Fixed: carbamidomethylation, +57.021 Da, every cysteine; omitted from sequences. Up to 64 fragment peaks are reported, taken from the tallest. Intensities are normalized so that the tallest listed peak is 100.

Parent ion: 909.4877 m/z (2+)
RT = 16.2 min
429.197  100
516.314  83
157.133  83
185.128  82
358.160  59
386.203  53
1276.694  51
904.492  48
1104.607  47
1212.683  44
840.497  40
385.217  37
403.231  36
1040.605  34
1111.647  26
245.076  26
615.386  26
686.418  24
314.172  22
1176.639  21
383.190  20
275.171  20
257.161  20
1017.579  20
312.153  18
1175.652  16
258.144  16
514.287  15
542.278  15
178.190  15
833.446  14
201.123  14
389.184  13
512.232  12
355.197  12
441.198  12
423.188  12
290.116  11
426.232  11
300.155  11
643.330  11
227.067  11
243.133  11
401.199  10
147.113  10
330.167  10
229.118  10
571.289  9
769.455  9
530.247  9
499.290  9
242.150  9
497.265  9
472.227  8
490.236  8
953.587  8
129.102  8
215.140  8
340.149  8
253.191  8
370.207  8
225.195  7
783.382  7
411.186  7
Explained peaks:
y1 +K	147.113
y2 +Q	275.171
y3 +Q	403.231
y4 +I	516.314
y5 +V	615.386
y6 +A	686.418
y7 +M(+15.99)	833.446
y8 +A	904.492
y9 +I	1017.579
y10 +S	1104.607
y11 +A	1175.652
y12 +T	1276.694
b2 +AL	185.128
b3 +E	314.172
b4 +D	429.197
b5 +I	542.278
b6 +T	643.330
y1-H2O	129.102
y2-H2O	257.161
y2-NH3	258.144
y3-H2O	385.217
y3-NH3	386.203
y4-NH3	499.290
y7-CH4SO	769.455
y8-CH4SO	840.497
y10-CH4SO	1040.605
y11-CH4SO	1111.647
b4-H2O	411.186
b8-H2O	783.382
a2	157.133
a5	514.287
int SI	201.123
int IT	215.140
int ED-H2O	227.067
int DI	229.118
int IQ	242.150
int LE	243.133
int ED	245.076
int AM(+15.99)A	290.116
int DIT-H2O	312.153
int DIT	330.167
int LED-H2O	340.149
int LED	358.160
int IQQ	370.207
int AM(+15.99)AV	389.184
Shortlist:
  ALEDITASIAM(+15.99)AVIQQK (99%)
Elemental formula: C78H136N20O27S | Mass error: +0.2 ppm | Explained intensity: 83% | Bond coverage: 15 of 16 | Precursor neutral mass: 1816.961 Da

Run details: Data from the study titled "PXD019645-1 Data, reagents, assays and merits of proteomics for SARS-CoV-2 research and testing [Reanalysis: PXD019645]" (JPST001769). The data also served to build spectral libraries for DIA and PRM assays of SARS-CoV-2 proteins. Protein cleavage by trypsin. The spectra were recorded on Orbitrap Fusion Lumos.